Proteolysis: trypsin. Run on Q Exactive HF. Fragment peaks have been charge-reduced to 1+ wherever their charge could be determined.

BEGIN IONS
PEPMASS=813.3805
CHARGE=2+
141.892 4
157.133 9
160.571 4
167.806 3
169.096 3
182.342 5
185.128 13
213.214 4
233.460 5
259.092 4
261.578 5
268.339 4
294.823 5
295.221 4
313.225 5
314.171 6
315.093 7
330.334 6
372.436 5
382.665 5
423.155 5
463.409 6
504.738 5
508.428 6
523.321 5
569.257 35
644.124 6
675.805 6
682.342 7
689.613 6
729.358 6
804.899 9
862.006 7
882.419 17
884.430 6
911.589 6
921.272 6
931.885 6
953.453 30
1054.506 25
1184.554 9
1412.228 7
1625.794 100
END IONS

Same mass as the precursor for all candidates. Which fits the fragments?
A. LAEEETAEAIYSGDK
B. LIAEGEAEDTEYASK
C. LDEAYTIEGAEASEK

Answer: A (LAEEETAEAIYSGDK).

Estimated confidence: 99%
Ions assigned:
- a2, 157.133
- b2, 185.128
- b3, 314.171
- y5, 569.257
- y6, 682.342
- y8, 882.419
- y9, 953.453
- y10, 1054.506